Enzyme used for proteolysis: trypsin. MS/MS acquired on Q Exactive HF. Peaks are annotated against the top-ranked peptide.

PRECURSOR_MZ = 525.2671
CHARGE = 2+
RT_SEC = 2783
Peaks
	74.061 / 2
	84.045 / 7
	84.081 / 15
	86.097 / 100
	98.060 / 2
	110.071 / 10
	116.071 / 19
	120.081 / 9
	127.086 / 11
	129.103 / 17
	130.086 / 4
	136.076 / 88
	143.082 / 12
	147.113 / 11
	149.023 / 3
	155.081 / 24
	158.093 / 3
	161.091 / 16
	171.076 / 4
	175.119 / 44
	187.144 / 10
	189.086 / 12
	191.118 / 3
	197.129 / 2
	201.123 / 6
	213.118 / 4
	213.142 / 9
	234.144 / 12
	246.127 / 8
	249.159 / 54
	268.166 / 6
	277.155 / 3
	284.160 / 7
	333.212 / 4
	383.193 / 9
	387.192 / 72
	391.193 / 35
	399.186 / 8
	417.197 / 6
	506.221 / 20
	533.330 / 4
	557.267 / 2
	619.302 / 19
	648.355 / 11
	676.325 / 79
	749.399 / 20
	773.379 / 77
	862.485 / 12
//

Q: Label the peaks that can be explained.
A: 74.061 imm T; 86.097 imm L/I; 127.086 internal PG-CO; 136.076 imm Y; 155.081 internal PG; 158.093 y1-NH3; 175.119 y1; 249.159 a2; 268.166 internal PGL; 277.155 b2; 383.193 internal PGLD; 387.192 y7 2+; 391.193 y3; 506.221 y4; 619.302 y5; 676.325 y6; 773.379 y7

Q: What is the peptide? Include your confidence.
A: LYPGLDTDR, 0.99
Likely also present: STLTDSLVSK (2+, m/z 525.79): 147.113 y1; 189.086 b2; 234.144 y2; 333.212 y3; 533.330 y5; 648.355 y6; 749.399 y7; 862.485 y8